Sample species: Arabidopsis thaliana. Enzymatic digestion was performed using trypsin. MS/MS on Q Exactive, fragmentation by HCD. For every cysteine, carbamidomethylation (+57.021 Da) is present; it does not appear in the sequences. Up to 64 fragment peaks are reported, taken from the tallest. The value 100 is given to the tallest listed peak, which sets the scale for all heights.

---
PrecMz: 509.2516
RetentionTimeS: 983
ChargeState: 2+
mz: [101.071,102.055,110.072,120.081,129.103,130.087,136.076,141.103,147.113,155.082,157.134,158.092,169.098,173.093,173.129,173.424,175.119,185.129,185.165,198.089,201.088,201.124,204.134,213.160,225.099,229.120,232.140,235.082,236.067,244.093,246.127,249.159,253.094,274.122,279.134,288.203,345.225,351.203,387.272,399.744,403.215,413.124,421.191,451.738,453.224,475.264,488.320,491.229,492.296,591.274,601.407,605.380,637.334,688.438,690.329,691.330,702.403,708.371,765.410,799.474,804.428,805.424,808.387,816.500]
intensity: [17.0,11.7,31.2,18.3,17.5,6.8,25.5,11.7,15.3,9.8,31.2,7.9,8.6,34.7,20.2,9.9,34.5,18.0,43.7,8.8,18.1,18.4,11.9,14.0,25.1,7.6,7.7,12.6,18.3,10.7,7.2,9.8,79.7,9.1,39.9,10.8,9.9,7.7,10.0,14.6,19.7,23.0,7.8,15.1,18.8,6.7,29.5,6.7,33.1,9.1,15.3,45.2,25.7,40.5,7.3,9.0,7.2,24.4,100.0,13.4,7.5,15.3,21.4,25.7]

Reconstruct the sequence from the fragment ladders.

The precursor m/z of 509.2516 at charge 2+ translates to a neutral mass of 1016.489 Da.

y series, C-terminal end first, starting from the mass of water plus a proton (19.018):
y1 175.119: +156.101 = R
y2 232.140: +57.021 = G
y3 345.225: +113.085 = L/I
y4 492.296: +147.071 = F
y5 605.380: +113.084 = L/I
y6 765.410: +160.030 = C(+57.02)
From the final y ion to the whole peptide (MH+): 252.09 = a gap that fits D + H (order open)

The b ions, taken from the N-terminus, build up from a proton (1.007):
b2 253.094: +252.087 = a gap that fits D + H (order open)
b3 413.124: +160.030 = C(+57.02)

What the steps support is [gap 252.087]CLFLGR; they leave the rest open. Mass does not tell L from I, so L stands for either.

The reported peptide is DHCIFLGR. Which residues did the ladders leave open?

The gap of 252.087 is DH, calculated 252.086.
Its calculated mass is 1016.486 Da, and the precursor gives 1016.489.

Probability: 99%
Peak annotations:
175.119	y1
232.140	y2
345.225	y3
492.296	y4
605.380	y5
765.410	y6
451.738	y7++
253.094	b2
413.124	b3
158.092	y1-NH3
475.264	y4-NH3
235.082	b2-H2O
225.099	a2
421.191	int(CIF)
110.072	Imm-H
120.081	Imm-F